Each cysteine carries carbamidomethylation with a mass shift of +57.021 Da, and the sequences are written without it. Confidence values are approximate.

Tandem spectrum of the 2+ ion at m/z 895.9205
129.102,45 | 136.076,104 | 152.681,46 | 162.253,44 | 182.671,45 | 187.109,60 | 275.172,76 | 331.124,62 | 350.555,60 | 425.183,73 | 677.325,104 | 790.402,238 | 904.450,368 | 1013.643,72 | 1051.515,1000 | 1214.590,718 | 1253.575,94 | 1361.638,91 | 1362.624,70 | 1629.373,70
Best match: VSENFYFNLNSEATR, confident
Mods: none | Formula: C79H115N21O27 | Monoisotopic mass: 1789.8271 Da | Matched intensity: 82% | Cleavages seen: 7 of 14 | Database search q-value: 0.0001 | Protein match: Dedicator of cytokinesis protein 7 isoform X1 (LOC113501546, A0A7E5WCS8) | Protein positions: 295-309 | Precursor neutral mass: 1789.826 Da | Order not shown by the fragments: V1-S2, E3-N4, N10-R15
Peak labels: y6 677.325, y7 +L 790.402, y8 +N 904.450, y9 +F 1051.515, y10 +Y 1214.590, y11 +F 1361.638, b2 +VS 187.109, internal SEN 331.124, internal NFY 425.183, imm(Y) 136.076

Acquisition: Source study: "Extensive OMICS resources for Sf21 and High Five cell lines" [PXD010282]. Species listed for the study: Spodoptera frugiperda and Trichoplusia ni. Sample details: strain: High Five; material: cells; extract: tryptic peptides, high pH reversed-phase prefractionated; method: MaxQuant Andromeda peak list, HCD FTMS. Peptides were generated by digestion with trypsin. Where isotope peaks gave a fragment's charge, it was converted to its singly charged m/z.